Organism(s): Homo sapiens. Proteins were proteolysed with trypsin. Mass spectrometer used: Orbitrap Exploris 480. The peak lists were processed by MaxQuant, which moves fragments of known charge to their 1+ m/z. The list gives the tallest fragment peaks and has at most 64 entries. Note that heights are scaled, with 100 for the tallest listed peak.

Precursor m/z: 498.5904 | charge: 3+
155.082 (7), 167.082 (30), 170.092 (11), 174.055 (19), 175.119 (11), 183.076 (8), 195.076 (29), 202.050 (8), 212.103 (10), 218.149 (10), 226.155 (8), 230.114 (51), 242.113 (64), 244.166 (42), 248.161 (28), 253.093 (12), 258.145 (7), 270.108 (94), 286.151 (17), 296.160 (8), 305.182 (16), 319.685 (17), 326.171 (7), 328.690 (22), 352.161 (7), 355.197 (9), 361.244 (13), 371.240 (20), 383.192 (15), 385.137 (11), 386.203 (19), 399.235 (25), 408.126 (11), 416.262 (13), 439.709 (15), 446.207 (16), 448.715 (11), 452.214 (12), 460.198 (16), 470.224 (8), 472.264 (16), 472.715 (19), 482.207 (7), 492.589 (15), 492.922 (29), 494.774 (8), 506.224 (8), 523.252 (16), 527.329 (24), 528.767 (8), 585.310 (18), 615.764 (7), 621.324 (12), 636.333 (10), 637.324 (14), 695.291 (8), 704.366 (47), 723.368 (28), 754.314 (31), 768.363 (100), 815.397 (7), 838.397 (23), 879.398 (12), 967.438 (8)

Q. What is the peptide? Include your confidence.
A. RELKEDSLW[+31.9898]SAK (prob. 0.90)

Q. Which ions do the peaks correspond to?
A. 492.922 is prec-NH3 3+; 723.368 is y6; 399.235 is b3; 527.329 is b4; 838.397 is y7; 328.690 is b5 2+; 371.240 is a3; 386.203 is b6 2+; 286.151 is b2; 319.685 is b5-H2O 2+; 523.252 is y4; 305.182 is y3; 492.589 is prec-H2O 3+; 218.149 is y2; 636.333 is y5; 967.438 is y8; 506.224 is y4-NH3

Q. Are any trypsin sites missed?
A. Yes; the enzyme missed 2, after R1 and K4.

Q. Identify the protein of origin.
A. Nibrin (NBN, O60934), residues 624 to 635.

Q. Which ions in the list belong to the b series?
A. b2, b3, b4, b5 and b6.

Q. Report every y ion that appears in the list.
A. y2, y3, y4, y5, y6, y7 and y8.